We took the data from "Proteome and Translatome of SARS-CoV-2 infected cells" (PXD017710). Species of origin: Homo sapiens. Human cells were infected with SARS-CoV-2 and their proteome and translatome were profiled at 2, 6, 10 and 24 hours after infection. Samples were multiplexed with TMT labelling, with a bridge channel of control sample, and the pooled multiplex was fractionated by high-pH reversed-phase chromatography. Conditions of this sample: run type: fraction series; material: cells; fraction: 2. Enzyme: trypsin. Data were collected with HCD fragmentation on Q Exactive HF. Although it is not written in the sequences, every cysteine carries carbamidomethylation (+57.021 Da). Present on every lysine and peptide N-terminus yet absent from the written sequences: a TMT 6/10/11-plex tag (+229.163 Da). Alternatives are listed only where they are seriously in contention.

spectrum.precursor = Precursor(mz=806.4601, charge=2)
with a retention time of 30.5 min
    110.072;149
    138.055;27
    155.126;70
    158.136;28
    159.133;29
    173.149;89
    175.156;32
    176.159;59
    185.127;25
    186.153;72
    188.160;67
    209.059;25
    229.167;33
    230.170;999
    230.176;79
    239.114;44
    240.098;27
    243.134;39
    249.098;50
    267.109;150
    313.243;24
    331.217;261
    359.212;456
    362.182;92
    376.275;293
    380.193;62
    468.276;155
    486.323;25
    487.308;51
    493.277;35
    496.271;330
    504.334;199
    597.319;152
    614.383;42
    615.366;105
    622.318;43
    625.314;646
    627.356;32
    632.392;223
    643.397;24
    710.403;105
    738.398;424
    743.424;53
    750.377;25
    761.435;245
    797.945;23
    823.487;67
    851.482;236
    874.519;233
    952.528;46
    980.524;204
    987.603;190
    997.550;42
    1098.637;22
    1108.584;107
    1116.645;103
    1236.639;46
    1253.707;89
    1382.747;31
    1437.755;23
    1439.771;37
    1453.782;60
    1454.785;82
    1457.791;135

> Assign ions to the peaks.
110.072 = imm(H), 230.170 = cleaved tag, 239.114 = int. HE-CO, 243.134 = int. EL, 249.098 = int. HE-H2O, 267.109 = int. HE, 331.217 = a_1, 359.212 = b_1, 362.182 = int. HEL-H2O, 376.275 = y_1, 380.193 = int. HEL, 468.276 = a_2, 486.323 = y_2-H2O, 487.308 = y_2-NH3, 493.277 = int. HELL, 496.271 = b_2, 504.334 = y_2, 597.319 = a_3, 614.383 = y_3-H2O, 615.366 = y_3-NH3, 625.314 = b_3, 627.356 = y_8(2+), 632.392 = y_3, 710.403 = a_4, 738.398 = b_4, 743.424 = y_4-H2O, 761.435 = y_4, 797.945 = prec-NH3(2+), 823.487 = a_5, 851.482 = b_5, 874.519 = y_5, 952.528 = a_6, 980.524 = b_6, 987.603 = y_6, 1098.637 = y_7-H2O, 1108.584 = b_7, 1116.645 = y_7, 1236.639 = b_8, 1253.707 = y_8

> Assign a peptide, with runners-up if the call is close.
EHELLEQQK, firm

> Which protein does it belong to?
Splicing factor 3B subunit 2 (SF3B2, Q13435), residues 174 to 182.